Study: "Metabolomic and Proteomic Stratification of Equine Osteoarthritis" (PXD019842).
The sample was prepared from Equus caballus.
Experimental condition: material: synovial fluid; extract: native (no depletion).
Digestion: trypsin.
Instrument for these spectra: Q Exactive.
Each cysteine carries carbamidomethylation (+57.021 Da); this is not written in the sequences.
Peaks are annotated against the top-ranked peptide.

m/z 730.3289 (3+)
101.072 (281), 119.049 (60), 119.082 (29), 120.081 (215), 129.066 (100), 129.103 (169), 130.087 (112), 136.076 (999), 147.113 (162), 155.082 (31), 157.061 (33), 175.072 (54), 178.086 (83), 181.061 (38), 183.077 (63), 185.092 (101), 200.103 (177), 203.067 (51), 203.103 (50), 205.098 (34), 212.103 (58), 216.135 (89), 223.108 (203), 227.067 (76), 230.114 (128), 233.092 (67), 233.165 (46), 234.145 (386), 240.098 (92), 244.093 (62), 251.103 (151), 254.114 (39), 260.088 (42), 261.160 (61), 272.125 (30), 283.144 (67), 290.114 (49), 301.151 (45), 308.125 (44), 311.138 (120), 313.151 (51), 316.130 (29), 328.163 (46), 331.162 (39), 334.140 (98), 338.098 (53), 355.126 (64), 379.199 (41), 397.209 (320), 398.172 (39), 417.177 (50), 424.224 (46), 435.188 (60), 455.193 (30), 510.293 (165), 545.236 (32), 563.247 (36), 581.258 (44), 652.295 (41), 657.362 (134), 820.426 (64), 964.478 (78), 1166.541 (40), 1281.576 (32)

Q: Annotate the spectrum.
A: 147.11 y1; 234.15 y2; 397.21 y3; 510.29 y4; 657.36 y5; 820.43 y6; 964.48 y8; 1166.54 y10; 1281.58 y11; 251.10 b2; 581.26 b5; 652.30 b6; 129.10 y1-H2O; 130.09 y1-NH3; 216.14 y2-H2O; 379.20 y3-H2O; 233.09 b2-H2O; 334.14 b3-H2O; 435.19 b4-H2O; 563.25 b5-H2O; 223.11 a2; 175.07 int DS-CO; 185.09 int TT-H2O; 200.10 int QA; 203.07 int DS; 203.10 int TT; 212.10 int TQ-H2O; 230.11 int TQ; 233.17 int FL-CO; 244.09 int QD; 260.09 int SDG; 261.16 int FL; 283.14 int YF-CO; 290.11 int GSY-H2O; 301.15 int TQA; 308.13 int GSY; 311.14 int YF; 313.15 int TTQ-H2O; 328.16 int QAQ; 331.16 int TTQ; 398.17 int SYF; 424.22 int YFL; 455.19 int GSYF; 101.07 immonium Q; 120.08 immonium F; 136.08 immonium Y

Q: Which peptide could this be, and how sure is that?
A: YSTTQAQQDSDGSYFLYSK
Probability: 0.99

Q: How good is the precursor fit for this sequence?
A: The calculated m/z equals 730.3272; accordingly, the error equals +2.4 ppm.

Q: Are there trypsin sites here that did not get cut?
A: There are none.

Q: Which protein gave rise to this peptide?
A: Immunoglobulin gamma 1 heavy chain constant region (IGHC1, Q95M34), residues 281 to 299; number of other genes with the same peptide: 1.